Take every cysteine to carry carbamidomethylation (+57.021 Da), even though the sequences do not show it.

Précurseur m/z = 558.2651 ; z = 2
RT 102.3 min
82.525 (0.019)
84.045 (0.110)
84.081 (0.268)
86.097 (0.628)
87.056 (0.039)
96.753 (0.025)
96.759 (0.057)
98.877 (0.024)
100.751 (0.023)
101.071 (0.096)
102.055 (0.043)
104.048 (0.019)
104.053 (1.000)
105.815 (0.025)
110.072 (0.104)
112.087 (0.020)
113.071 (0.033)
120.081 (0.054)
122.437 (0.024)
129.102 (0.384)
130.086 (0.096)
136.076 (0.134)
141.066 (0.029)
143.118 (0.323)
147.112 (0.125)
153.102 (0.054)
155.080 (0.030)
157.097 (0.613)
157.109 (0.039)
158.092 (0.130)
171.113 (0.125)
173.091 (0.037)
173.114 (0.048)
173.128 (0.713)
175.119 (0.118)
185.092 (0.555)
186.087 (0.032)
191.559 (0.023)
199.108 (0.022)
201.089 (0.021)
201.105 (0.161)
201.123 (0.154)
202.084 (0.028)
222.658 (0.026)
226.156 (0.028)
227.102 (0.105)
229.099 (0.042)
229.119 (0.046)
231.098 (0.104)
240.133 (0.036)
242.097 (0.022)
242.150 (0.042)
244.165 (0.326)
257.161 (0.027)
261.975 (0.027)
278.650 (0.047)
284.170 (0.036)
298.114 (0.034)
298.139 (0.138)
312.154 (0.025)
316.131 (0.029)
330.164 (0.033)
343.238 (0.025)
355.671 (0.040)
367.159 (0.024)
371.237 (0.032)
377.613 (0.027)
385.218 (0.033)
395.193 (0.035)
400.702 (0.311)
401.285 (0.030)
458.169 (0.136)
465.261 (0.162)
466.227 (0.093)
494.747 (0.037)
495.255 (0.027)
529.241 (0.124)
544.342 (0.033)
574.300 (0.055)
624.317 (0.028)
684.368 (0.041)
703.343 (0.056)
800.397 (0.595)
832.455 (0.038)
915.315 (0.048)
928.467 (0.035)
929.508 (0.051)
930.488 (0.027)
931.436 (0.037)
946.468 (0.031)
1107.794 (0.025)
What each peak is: {"E-H2O immonium": 84.045, "K-NH3 immonium": 84.081, "E immonium": 102.055, "M immonium": 104.053, "y1-H2O": 129.102, "y1-NH3": 130.086, "y1": 147.112, "a2": 157.097, "b2": 185.092, "y2-H2O": 226.156, "y2": 244.165, "int(PEA)": 298.139, "b3": 316.131, "y7^2": 400.702, "int(PEAC)": 458.169, "y5": 574.300, "y6": 703.343, "y7": 800.397, "y8": 931.436}
Possible identities:
1. SPMPEACVPK (prob. 0.99)
Error: +0.5 ppm; Neutral mass: 1114.516 Da

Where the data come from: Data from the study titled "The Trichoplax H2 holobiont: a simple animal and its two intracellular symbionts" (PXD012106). The biological material was derived from Trichoplax sp. H2. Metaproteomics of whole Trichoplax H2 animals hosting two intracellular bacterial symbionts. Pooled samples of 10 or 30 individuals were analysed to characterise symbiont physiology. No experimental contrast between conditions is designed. Proteolysis: trypsin. Spectra were recorded on Q Exactive using HCD fragmentation.